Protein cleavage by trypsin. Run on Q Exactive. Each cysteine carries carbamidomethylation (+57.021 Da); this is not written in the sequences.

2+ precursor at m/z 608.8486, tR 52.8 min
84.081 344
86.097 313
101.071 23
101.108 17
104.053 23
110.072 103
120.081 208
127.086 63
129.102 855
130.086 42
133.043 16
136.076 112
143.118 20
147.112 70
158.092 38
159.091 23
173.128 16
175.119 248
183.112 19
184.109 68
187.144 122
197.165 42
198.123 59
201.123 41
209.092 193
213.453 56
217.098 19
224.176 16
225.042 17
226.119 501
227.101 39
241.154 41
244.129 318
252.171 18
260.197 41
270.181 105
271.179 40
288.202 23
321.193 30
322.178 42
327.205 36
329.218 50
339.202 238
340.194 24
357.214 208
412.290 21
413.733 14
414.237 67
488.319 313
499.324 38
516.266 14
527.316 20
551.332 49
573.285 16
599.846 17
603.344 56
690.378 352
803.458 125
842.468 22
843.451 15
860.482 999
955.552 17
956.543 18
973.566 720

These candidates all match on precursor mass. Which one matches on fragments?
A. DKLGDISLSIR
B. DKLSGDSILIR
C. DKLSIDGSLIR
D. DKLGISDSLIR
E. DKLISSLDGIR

D
Matches (b and y ions) = 11 for A, 7 for B, 8 for C, 13 for D and 7 for E.

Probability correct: 99%
Fragment ions: 860.48 [y8]; 973.57 [y9]; 226.12 [b2-H2O]; 690.38 [y6]; 84.08 [imm K-NH3]; 244.13 [b2]; 488.32 [y4]; 86.10 [imm L/I]; 175.12 [y1]; 339.20 [b3-H2O]; 357.21 [b3]; 803.46 [y7]; 414.24 [b4]; 603.34 [y5]; 329.22 [a3]; 551.33 [y10++]; 201.12 [int(IS)]; 271.18 [y2-NH3]; 227.10 [b2-NH3]; 158.09 [y1-NH3]; 499.32 [a5]; 288.20 [y2]; 842.47 [y8-H2O]; 412.29 [int(KLGI)]; 527.32 [b5]; 183.11 [int(IS-H2O)]; 956.54 [y9-NH3]; 955.55 [y9-H2O]; 101.11 [imm K]; 599.85 [parent-H2O++]; 173.13 [int(IS-CO)]; 843.45 [y8-NH3]